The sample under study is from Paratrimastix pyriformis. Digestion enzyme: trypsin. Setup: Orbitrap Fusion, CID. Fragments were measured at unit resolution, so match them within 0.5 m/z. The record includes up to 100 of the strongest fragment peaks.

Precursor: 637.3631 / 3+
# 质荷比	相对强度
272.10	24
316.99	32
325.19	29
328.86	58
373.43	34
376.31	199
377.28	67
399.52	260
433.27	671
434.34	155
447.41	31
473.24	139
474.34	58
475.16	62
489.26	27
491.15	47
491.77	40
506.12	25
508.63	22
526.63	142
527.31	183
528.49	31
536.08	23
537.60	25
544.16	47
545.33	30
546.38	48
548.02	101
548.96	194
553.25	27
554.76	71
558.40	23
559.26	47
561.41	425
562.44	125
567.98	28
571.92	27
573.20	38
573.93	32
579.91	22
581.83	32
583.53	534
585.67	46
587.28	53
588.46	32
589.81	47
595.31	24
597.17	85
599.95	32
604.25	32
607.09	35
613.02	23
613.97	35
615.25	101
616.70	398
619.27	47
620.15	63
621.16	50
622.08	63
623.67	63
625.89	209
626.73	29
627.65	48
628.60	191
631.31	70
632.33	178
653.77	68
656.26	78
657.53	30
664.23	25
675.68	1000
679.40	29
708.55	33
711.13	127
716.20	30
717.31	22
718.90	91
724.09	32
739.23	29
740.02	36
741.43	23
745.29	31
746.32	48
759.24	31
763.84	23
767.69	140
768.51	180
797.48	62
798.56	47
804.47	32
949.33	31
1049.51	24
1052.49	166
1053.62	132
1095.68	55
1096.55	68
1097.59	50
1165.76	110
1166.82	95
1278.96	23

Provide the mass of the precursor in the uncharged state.
By the relation M = (m/z − 1.00728) × 3, M is 1909.067 Da.

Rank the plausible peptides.
[Acetyl]-MQPRPDTLALLAQGK[TMT6plex]
ID confidence: 99%

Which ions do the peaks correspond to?
| m/z | ion |
|---|---|
| 376.31 | y_1 +K[TMT6plex] |
| 433.27 | y_2 +G |
| 561.41 | y_3 +Q |
| 632.33 | y_4 +A |
| 1052.49 | b_9 |
| 526.63 | b_9++ |
| 1165.76 | b_10 +L |
| 583.53 | b_10++ |
| 675.68 | b_12++ +LA |
| 377.28 | y_1 isotope |
| 434.34 | y_2 isotope |
| 562.44 | y_3 isotope |
| 1053.62 | b_9 isotope |
| 1166.82 | b_10 isotope |

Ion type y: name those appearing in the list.
y1, y2, y3 and y4.

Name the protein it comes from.
Ran-binding protein 17 (PAPYR_3866, A0ABQ8UNV5), residues 1 to 15.

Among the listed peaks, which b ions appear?
b9, b10 and b12.

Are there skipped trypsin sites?
No.